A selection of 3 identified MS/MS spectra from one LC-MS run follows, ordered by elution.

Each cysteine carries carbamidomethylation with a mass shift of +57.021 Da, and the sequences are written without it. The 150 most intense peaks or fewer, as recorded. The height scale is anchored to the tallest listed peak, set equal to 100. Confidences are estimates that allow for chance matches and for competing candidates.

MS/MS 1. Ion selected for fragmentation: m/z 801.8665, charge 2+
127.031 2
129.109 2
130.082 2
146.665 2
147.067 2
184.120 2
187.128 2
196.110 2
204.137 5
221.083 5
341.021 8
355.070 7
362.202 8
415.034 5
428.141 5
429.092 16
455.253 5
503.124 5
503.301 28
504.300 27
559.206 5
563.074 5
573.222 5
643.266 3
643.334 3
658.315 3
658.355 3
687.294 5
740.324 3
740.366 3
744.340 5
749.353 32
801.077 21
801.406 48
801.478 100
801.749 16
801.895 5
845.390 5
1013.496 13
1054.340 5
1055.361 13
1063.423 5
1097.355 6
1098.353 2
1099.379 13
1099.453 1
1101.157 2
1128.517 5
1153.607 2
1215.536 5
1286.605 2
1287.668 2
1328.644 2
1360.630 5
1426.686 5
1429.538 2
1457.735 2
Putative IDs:
#1 GATSASDPAPEVDTER (very likely, 90%)
Chemical formula: C64H103N19O29 | Observed mass: 1601.718 Da
Fragment annotation:
- y7+, 845.390
- y9+, 1013.496
- y10+, 1128.517
- y11+, 1215.536
- y12+, 1286.605
- b8+, 687.294
- b9-H2O+, 740.324

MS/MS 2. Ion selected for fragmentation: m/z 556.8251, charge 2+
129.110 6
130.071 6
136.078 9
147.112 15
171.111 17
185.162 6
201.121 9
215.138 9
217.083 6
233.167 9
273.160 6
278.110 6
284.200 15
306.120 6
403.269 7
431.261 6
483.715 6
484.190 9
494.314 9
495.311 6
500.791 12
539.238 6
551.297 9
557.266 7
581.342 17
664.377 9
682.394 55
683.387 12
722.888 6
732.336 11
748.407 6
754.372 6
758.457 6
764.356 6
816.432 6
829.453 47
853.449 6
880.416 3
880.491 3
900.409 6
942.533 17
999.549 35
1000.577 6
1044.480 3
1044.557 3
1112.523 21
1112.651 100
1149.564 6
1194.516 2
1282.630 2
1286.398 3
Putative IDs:
#1 IGLFTSPHLK (near certain, 99%)
Chemical formula: C53H85N13O13 | Observed mass: 1111.636 Da
Fragment annotation:
- y1+, 147.112
- y4+, 494.314
- y5+, 581.342
- y6+, 682.394
- y7+, 829.453
- y8+, 942.533
- y9+, 999.549
- b2+, 171.111
- b3+, 284.200
- b4+, 431.261
- b8+, 853.449
- y6-H2O+, 664.377
- a4+, 403.269

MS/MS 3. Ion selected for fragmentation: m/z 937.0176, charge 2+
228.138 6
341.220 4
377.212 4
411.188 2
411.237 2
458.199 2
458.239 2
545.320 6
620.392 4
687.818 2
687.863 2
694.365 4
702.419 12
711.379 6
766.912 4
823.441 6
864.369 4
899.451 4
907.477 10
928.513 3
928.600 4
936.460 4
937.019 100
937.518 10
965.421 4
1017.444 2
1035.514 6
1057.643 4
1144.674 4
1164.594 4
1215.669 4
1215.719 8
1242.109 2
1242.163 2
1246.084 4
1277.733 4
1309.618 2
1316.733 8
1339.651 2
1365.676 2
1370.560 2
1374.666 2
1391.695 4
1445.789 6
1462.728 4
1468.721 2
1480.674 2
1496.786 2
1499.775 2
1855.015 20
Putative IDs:
#1 QVISETASELIGAGKLEK (very likely, 90%)
Chemical formula: C81H141N21O29 | Observed mass: 1872.021 Da
Fragment annotation:
- y7+, 702.419
- y9+, 928.600
- y10+, 1057.643
- y11+, 1144.674
- y12+, 1215.719
- y13+, 1316.733
- y14+, 1445.789
- y15++, 766.912
- y16++, 823.441
- b2+, 228.138
- b3+, 341.220
- b7-H2O+, 711.379
- b14-NH3+, 1339.651
- precursor-NH3++, 928.513
- precursor++, 937.019
- precursor++ 13C, 937.518

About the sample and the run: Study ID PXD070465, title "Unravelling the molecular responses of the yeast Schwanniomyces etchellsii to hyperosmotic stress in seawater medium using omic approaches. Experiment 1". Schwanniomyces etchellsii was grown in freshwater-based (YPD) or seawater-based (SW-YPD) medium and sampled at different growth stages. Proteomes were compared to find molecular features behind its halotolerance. Sample details: organism: Schwanniomyces etchellsii; strain: CECT 11406; material: yeast cells. Peptides were produced with trypsin as the protease. The experiment used TripleTOF 6600+ as its mass spectrometer.